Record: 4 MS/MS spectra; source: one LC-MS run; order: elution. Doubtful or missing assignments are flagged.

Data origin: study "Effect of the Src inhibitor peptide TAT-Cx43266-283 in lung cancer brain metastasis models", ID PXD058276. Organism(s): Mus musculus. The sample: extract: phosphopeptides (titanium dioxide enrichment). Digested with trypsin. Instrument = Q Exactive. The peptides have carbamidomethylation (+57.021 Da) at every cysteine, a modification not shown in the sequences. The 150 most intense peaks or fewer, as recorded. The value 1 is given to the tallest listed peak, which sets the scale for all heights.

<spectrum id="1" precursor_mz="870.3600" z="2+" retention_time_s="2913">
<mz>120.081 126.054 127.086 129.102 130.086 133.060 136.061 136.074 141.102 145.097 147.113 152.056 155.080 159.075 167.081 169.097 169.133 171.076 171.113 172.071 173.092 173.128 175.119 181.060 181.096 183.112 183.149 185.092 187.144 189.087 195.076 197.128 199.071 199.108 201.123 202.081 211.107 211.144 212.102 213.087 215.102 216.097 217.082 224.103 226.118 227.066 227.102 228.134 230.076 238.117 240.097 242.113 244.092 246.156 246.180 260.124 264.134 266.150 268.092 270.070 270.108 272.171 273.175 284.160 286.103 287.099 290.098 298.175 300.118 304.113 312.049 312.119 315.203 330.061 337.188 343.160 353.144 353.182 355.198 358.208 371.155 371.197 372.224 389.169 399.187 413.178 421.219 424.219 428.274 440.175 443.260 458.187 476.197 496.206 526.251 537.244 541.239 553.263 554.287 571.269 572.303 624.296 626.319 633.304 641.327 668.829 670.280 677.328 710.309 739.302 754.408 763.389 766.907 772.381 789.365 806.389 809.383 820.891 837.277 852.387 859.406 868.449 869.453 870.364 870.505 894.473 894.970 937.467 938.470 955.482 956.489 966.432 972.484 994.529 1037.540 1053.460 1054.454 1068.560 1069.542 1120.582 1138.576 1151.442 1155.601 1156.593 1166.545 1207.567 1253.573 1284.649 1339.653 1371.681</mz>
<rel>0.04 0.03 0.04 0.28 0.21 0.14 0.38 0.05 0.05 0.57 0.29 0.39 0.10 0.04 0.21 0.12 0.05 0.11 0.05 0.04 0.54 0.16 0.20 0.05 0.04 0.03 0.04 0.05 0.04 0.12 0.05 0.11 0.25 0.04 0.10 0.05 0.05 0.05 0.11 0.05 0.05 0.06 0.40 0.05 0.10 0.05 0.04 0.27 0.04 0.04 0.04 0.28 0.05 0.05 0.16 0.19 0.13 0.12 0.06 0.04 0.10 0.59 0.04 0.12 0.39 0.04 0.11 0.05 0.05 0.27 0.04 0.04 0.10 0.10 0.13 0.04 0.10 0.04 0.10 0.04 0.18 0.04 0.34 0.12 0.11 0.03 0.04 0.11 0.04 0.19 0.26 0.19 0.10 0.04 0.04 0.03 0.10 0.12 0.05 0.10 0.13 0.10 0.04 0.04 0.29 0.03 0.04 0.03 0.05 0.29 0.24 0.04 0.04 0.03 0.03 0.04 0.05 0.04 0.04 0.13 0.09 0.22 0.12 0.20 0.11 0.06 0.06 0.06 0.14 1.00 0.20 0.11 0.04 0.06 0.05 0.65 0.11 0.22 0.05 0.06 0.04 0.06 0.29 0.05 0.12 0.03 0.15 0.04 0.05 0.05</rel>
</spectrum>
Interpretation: TASESISNLS[+79.9663]EAGS[+79.9663]VK [near certain, 99%]
Molecular formula: C64H112N18O34P2 | Calculated mass: 1738.7064 Da | Explained intensity: 37% | Species: Mus musculus | Observed mass: 1738.705 Da | Residues the ladder does not order: T1-A2, S7-L9, A12-G13
Peak labels:
* 147.113 = y1 +K
* 246.180 = y2 +V
* 413.178 = y3 +S[+79.9663]
* 541.239 = y5 +AG
* 670.280 = y6 +E
* 837.277 = y7 +S[+79.9663]
* 1151.442 = y10 +SNL
* 173.092 = b2 +TA
* 260.124 = b3 +S
* 389.169 = b4 +E
* 476.197 = b5 +S
* 129.102 = y1-18
* 130.086 = y1-17
* 315.203 = y3-98
* 372.224 = y4-98
* 443.260 = y5-98
* 572.303 = y6-98
* 739.302 = y7-98
* 852.387 = y8-98
* 966.432 = y9-98
* 1053.460 = y10-98
* 1166.545 = y11-98
* 1253.573 = y12-98
* 155.080 = b2-18
* 242.113 = b3-18
* 371.155 = b4-18
* 458.187 = b5-18
* 571.269 = b6-18
* 145.097 = a2
* 870.364 = prec(2+)
* 286.103 = internal SES-18
* 304.113 = internal SES
* 1054.454 = y10-98 13C

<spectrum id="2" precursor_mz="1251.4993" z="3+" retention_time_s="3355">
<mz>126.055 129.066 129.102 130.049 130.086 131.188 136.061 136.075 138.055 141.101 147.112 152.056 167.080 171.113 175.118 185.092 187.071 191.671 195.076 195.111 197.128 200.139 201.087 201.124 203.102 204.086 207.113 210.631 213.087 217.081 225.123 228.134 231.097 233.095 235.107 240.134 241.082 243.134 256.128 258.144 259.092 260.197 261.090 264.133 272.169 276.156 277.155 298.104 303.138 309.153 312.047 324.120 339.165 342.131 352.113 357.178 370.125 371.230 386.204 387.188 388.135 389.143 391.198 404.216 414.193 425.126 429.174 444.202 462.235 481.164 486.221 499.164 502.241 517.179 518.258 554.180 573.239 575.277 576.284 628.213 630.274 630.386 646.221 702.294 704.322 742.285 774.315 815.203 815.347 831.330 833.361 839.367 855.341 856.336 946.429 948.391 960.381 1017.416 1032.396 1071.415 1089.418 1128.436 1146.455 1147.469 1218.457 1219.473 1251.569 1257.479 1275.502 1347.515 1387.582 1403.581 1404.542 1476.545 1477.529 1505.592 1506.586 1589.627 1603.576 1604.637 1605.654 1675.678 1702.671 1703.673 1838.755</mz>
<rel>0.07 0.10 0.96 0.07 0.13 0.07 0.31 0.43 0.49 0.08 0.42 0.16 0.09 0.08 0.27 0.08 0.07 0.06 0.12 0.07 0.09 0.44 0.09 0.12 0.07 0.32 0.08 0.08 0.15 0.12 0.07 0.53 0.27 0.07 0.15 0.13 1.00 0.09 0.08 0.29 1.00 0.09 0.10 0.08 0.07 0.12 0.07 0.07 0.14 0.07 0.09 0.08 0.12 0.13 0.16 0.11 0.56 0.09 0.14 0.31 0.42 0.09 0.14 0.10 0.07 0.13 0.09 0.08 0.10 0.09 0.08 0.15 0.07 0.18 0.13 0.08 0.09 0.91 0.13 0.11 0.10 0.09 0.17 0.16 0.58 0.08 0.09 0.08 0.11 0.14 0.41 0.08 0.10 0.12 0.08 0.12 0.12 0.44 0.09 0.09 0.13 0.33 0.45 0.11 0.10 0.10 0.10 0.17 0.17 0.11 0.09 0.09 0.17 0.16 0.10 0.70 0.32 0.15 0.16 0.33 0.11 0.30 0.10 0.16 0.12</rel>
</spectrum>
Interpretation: GEKEEEEEEEEEINIYAVTEEES[+79.9663]DEEGNQEK [near certain, 99%]
Molecular formula: C149H227N36O75P | Calculated mass: 3751.4793 Da | Explained intensity: 51% | Observed mass: 3751.476 Da | Residues the ladder does not order: G1-E2, K3-E4, I15-V18, T19-S23
Peak labels:
* 147.112 = y1 +K
* 276.156 = y2 +E
* 404.216 = y3 +Q
* 518.258 = y4 +N
* 575.277 = y5 +G
* 704.322 = y6 +E
* 833.361 = y7 +E
* 948.391 = y8 +D
* 1603.576 = y13
* 187.071 = b2 +GE
* 444.202 = b4 +KE
* 702.294 = b6 +EE
* 831.330 = b7 +E
* 960.381 = b8 +E
* 1089.418 = b9 +E
* 1218.457 = b10 +E
* 1347.515 = b11 +E
* 1476.545 = b12 +E
* 1589.627 = b13 +I
* 1703.673 = b14 +N
* 129.102 = y1-18
* 130.086 = y1-17
* 258.144 = y2-18
* 386.204 = y3-18
* 387.188 = y3-17
* 815.347 = y7-18
* 1017.416 = y9-98
* 1146.455 = y10-98
* 1275.502 = y11-98
* 1404.542 = y12-98
* 1505.592 = y13-98
* 1604.637 = y14-98
* 1675.678 = y15-98
* 1838.755 = y16-98
* 1071.415 = b9-18
* 339.165 = internal EIN-18
* 357.178 = internal EIN
* 370.125 = internal EEE-18
* 388.135 = internal EEE
* 391.198 = internal NIY
* 429.174 = internal EGNQ
* 462.235 = internal NIYA
* 486.221 = internal EEIN
* 517.179 = internal EEEE
* 136.075 = imm. Y
* 389.143 = internal EEE 13C
* 576.284 = y5 13C
* 1506.586 = y13-98 13C

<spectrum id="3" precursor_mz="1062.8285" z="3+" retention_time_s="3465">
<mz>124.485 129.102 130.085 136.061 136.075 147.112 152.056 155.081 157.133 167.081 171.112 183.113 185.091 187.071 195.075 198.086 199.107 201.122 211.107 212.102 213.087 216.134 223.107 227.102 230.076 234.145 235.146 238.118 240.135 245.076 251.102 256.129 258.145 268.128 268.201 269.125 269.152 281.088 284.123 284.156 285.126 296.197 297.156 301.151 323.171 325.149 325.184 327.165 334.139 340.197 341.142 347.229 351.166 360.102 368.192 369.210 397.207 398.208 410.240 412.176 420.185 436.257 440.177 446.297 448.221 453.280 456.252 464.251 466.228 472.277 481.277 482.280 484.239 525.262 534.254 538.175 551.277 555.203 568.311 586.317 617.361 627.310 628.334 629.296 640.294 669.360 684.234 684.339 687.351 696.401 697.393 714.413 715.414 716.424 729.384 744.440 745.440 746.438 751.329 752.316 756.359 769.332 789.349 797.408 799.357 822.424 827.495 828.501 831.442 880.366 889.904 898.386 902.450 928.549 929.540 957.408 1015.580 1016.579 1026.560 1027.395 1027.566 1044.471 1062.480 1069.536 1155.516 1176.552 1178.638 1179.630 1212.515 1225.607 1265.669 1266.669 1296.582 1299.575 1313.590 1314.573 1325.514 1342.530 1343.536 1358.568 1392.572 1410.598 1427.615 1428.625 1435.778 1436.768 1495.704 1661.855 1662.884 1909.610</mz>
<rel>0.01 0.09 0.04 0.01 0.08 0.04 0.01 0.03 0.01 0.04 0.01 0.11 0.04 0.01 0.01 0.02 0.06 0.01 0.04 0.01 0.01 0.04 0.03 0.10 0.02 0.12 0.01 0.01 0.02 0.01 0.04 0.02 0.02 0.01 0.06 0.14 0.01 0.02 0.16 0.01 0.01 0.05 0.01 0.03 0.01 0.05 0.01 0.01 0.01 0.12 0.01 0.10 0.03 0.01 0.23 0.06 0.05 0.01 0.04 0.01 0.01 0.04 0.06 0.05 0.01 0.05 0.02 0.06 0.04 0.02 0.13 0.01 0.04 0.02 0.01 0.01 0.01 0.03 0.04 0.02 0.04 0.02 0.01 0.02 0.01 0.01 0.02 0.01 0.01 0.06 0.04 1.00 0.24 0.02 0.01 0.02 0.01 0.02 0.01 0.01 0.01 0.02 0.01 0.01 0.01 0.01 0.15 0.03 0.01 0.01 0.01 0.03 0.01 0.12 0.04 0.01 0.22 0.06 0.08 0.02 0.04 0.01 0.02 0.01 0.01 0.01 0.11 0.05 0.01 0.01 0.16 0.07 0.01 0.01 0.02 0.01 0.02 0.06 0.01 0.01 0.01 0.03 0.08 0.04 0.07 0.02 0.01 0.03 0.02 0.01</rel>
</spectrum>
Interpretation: IS[+79.9663]LNDDEEEKGTNPEGLSYSTLPGNVISK [near certain, 99%]
Molecular formula: C132H213N34O55P | Calculated mass: 3185.4653 Da | Explained intensity: 72% | Observed mass: 3185.464 Da | Residues the ladder does not order: I1-S2, L3-N13, P14-E15, G16-L17, G24-N25
Peak labels:
* 147.112 = y1 +K
* 234.145 = y2 +S
* 347.229 = y3 +I
* 446.297 = y4 +V
* 617.361 = y6 +GN
* 714.413 = y7 +P
* 827.495 = y8 +L
* 928.549 = y9 +T
* 1015.580 = y10 +S
* 1178.638 = y11 +Y
* 1265.669 = y12 +S
* 1435.778 = y14 +GL
* 1661.855 = y16 +PE
* 831.442 = y16(2+)
* 281.088 = b2 +IS[+79.9663]
* 129.102 = y1-18
* 130.085 = y1-17
* 216.134 = y2-18
* 696.401 = y7-18
* 697.393 = y7-17
* 822.424 = y16-18(2+)
* 183.113 = b2-98
* 296.197 = b3-98
* 410.240 = b4-98
* 525.262 = b5-98
* 640.294 = b6-98
* 769.332 = b7-98
* 898.386 = b8-98
* 1155.516 = b10-98
* 1313.590 = b12-98
* 1427.615 = b13-98
* 155.081 = internal PG
* 171.112 = internal GL
* 187.071 = internal EG
* 199.107 = internal PE-28
* 201.122 = internal LS
* 212.102 = internal NP
* 223.107 = internal SY-28
* 227.102 = internal PE
* 230.076 = internal ND
* 240.135 = internal EK-18
* 245.076 = internal DE
* 251.102 = internal SY
* 258.145 = internal EK
* 269.125 = internal PGN
* 284.123 = internal PEG
* 341.142 = internal NPE
* 360.102 = internal DDE
* 368.192 = internal PGNV
* 369.210 = internal TLPG
* 397.207 = internal PEGL
* 481.277 = internal PGNVI
* 484.239 = internal PEGLS
* 568.311 = internal PGNVIS
* 136.075 = imm. Y
* 235.146 = y2 13C
* 285.126 = internal PEG 13C
* 398.208 = internal PEGL 13C
* 482.280 = internal PGNVI 13C
* 715.414 = y7 13C
* 828.501 = y8 13C
* 1016.579 = y10 13C
* 1266.669 = y12 13C
* 1428.625 = b13-98 13C

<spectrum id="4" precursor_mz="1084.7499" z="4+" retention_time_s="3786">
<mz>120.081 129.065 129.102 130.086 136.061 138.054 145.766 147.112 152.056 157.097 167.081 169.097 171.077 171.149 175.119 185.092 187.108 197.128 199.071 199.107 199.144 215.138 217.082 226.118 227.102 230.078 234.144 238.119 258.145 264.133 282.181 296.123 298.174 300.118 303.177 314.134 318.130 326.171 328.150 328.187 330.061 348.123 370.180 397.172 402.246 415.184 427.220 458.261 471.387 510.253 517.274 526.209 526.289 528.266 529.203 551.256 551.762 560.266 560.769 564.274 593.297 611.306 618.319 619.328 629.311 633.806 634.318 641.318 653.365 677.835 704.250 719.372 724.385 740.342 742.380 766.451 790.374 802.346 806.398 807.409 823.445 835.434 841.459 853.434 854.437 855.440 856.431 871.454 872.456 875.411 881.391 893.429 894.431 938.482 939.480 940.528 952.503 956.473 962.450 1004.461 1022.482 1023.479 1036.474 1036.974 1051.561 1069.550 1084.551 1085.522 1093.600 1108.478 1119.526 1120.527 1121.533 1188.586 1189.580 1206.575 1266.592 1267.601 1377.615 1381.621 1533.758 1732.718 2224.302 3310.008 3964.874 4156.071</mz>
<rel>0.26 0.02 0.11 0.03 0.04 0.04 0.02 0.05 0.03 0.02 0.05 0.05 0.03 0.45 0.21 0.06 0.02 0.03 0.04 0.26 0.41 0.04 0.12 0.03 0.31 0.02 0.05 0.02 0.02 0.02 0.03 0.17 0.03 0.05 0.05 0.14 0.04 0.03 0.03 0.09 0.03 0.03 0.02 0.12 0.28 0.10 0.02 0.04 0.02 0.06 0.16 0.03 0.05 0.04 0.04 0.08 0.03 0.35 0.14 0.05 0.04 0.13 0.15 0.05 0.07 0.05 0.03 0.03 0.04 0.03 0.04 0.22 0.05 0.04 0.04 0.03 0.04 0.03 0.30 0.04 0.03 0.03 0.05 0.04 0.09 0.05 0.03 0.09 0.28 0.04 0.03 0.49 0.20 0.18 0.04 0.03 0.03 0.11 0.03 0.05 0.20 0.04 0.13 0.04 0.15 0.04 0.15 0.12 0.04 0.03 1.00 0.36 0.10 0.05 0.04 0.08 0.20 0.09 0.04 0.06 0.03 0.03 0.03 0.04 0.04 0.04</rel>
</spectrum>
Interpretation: VVEPSET[+79.9663]LTIVSETPTEVHPEPSPSTMDFPESSTTDVQR [toss-up, 40%] / VVEPS[+79.9663]ETLTIVSETPTEVHPEPSPSTMDFPESSTTDVQR [long shot, 20%] / VVEPSETLT[+79.9663]IVSETPTEVHPEPSPSTMDFPESSTTDVQR [long shot, 10%] / VVEPSETLTIVSETPTEVHPEPS[+79.9663]PSTMDFPESSTTDVQR [long shot, 5%]
Observed mass: 4334.970 Da
Peak labels for the leading candidate:
* 175.119 = y1 +R
* 303.177 = y2 +Q
* 402.246 = y3 +V
* 517.274 = y4 +D
* 618.319 = y5 +T
* 719.372 = y6 +T
* 806.398 = y7 +S
* 893.429 = y8 +S
* 1022.482 = y9 +E
* 1119.526 = y10 +P
* 560.266 = y10(2+)
* 1266.592 = y11 +F
* 633.806 = y11(2+)
* 1381.621 = y12 +D
* 199.144 = b2 +VV
* 328.187 = b3 +E
* 641.318 = b6 +PSE
* 1036.474 = b9 +T[+79.9663]LT
* 875.411 = y8-18
* 1004.461 = y9-18
* 551.256 = y10-18(2+)
* 1377.615 = y25-17(2+)
* 938.482 = b9-98
* 1051.561 = b10-98
* 171.149 = a2
* 157.097 = internal PS-28
* 167.081 = internal PS-18
* 169.097 = internal VS-18
* 185.092 = internal PS
* 187.108 = internal VS
* 197.128 = internal LT-18
* 199.071 = internal SE-18
* 199.107 = internal TP
* 215.138 = internal LT
* 217.082 = internal SE
* 227.102 = internal EP
* 296.123 = internal EPS-18
* 300.118 = internal SET-18
* 314.134 = internal EPS
* 318.130 = internal SET
* 326.171 = internal VEP
* 328.150 = internal ETP
* 348.123 = internal TMD
* 415.184 = internal SETP
* 427.220 = internal PTEV
* 564.274 = internal PTEVH
* 120.081 = imm. F
* 551.762 = y10-18(2+) 13C
* 560.769 = y10(2+) 13C
* 619.328 = y5 13C
* 894.431 = y8 13C
* 939.480 = b9-98 13C
* 1023.479 = y9 13C
* 1120.527 = y10 13C
* 1121.533 = y10 13C2
* 1267.601 = y11 13C